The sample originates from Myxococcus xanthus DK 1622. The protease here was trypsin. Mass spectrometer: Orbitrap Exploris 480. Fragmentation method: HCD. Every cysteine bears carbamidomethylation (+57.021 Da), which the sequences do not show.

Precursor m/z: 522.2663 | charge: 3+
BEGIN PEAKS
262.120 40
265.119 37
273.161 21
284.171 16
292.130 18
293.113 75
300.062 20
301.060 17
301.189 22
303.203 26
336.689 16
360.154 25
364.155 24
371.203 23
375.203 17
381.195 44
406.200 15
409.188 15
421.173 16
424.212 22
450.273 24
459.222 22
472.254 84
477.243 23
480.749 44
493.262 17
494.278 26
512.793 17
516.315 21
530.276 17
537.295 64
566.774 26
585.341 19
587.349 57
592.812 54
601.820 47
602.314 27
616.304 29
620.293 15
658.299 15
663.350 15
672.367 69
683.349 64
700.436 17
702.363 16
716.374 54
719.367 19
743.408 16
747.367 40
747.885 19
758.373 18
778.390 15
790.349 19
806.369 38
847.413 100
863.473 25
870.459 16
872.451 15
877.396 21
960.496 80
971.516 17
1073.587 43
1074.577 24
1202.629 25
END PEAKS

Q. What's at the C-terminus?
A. Lysine, i.e. K.

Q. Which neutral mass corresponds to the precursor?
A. 1563.777 Da, calculated as (m/z − 1.00728) × 3.

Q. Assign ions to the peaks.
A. 303.203 y3 +VGK, 450.273 y4 +F, 716.374 y6 +EH, 847.413 y7 +M, 424.212 y7++, 960.496 y8 +L, 480.749 y8++, 1073.587 y9 +L, 537.295 y9++, 1202.629 y10 +E, 601.820 y10++, 683.349 y11++ +Y, 747.367 y13++ +GA, 592.812 y10-H2O++, 292.130 internal-GAY, 406.200 internal-YEL, 421.173 internal-GAYE

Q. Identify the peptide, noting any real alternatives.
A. AGAYELLMEHFVGK 0.99
Likely also present: VPFDVEAMKVDLASITSHK, charge 4, m/z 522.53; its peaks: 284.171 y2, 371.203 y3, 459.222 b4, 472.254 y4, 672.367 y6, 743.408 y7, 758.373 b7, 971.516 y9